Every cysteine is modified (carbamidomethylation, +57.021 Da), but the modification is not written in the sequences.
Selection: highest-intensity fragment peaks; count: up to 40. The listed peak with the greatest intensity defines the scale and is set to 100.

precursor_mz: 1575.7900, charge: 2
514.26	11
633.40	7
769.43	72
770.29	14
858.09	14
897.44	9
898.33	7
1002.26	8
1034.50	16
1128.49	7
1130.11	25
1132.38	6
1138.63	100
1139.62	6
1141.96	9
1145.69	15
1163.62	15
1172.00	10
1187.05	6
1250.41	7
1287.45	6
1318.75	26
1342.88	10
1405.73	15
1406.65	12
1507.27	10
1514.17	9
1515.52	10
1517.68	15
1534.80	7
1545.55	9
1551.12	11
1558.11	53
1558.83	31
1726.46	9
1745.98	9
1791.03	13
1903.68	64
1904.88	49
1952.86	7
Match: IYQNIQDGSLDLNAAESGVQHKPSAPQGGR
ID confidence: 90%
Also possible: none in contention
Mods: none | Monoisotopic mass: 3149.5490 Da | Explained intensity: 45% | Bonds covered: 10 of 29 | Protein: Ras-related protein Rab-14 (RAB14, P61106) | Position in protein: 172-201
Marked peaks: 514.26 = y5+; 769.43 = y8+; 770.29 = y8+ M+1; 897.44 = y9+; 1034.50 = y10+; 1132.38 = b10+; 1138.63 = y23++; 1187.05 = y24-H2O++; 1318.75 = y13+; 1405.73 = y14+; 1406.65 = y14+ M+1; 1517.68 = a14+ or y15-NH3+; 1534.80 = y15+; 1745.98 = b16+; 1791.03 = y18+

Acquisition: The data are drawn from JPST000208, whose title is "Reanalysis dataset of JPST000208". This one is from Homo sapiens. The sample: material: cultured cells; health: colorectal cancer; mixed cell lines: SW480 (non-metastatic) and SW620 (metastatic). Protease: trypsin. The mass spectrometer used for acquisition was LTQ Orbitrap Velos. Low-resolution MS/MS; allow 0.5 m/z on fragment masses.